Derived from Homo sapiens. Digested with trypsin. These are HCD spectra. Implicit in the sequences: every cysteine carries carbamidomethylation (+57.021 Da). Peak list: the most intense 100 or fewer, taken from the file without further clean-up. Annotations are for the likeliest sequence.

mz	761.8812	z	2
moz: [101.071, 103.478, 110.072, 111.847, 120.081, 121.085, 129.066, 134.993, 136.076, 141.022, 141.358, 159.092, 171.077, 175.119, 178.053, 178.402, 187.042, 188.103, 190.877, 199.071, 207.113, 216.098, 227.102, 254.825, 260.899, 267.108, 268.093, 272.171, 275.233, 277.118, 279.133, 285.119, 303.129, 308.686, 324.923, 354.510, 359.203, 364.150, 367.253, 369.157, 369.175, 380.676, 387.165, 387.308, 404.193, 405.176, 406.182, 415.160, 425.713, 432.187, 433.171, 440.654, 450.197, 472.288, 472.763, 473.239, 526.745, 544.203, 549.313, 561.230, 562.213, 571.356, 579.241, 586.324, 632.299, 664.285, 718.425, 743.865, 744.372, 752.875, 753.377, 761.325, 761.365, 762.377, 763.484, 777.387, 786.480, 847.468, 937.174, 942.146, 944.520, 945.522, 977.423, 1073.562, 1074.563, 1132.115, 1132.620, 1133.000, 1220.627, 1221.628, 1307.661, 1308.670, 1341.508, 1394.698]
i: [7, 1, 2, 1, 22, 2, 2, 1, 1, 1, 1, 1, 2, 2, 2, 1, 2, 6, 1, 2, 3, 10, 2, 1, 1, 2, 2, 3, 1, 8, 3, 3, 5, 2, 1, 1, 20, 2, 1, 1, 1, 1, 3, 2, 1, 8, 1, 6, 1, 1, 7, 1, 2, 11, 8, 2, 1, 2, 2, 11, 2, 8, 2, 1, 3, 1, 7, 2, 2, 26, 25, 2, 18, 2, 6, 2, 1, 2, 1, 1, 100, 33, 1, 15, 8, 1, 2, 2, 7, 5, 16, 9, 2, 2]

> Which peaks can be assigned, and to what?
175.119 = y1 +R; 272.171 = y2 +P; 359.203 = y3 +S; 472.288 = y4 +I; 571.356 = y5 +V; 718.425 = y6 +F; 847.468 = y7 +E; 944.520 = y8 +P; 472.763 = y8^2+; 1073.562 = y9 +E; 1220.627 = y10 +F; 1307.661 = y11 +S; 1394.698 = y12 +S; 216.098 = b2 +QS; 303.129 = b3 +S; 450.197 = b4 +F; 579.241 = b5 +E; 199.071 = b2-NH3; 285.119 = b3-H2O; 432.187 = b4-H2O; 433.171 = b4-NH3; 561.230 = b5-H2O; 562.213 = b5-NH3; 101.071 = a1; 188.103 = a2; 752.875 = parent-H2O^2+; 227.102 = internal-EP; 277.118 = internal-FE; 364.150 = internal-SFE; 473.239 = internal-PEFV; 586.324 = internal-PEFVI; 120.081 = Imm-F; 121.085 = Imm-F isotope; 753.377 = parent-H2O^2+ isotope; 945.522 = y8 isotope; 1074.563 = y9 isotope; 1221.628 = y10 isotope; 1308.670 = y11 isotope

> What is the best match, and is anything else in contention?
QSSFEPEFVISPR, probability 99%

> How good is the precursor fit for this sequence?
Theory gives m/z 761.8805; the error is then +1.0 ppm.